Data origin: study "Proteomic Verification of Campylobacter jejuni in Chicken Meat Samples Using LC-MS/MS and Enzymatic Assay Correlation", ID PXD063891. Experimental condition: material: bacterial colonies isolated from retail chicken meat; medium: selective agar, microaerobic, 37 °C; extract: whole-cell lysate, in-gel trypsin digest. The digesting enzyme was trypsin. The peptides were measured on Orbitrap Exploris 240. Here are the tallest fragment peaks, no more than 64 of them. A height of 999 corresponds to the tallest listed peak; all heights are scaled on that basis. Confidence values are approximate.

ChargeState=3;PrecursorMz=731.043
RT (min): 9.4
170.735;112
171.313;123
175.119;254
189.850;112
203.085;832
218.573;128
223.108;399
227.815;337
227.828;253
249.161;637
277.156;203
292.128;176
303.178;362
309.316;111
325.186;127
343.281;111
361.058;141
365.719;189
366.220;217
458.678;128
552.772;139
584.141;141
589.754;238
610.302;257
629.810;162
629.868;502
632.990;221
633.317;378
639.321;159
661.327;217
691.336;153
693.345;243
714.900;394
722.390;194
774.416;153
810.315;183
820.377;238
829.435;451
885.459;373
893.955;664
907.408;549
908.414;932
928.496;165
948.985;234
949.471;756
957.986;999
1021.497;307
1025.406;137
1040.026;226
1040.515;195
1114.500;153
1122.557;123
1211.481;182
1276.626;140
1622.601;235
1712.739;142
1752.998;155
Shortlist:
1. LYQENDELRQKLSAAEQR (confidence 0.90)
Matched intensity: 35%
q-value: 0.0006
Observed mass: 2190.107 Da
Peak assignments:
175.119,y1
249.161,a2
277.156,b2
303.178,y2
661.327,y6
693.345,y17^3
714.900,y12^2
774.416,y7
829.435,y14^2
893.955,y15^2
948.985,y16-H2O^2
949.471,y16-NH3^2
957.986,y16^2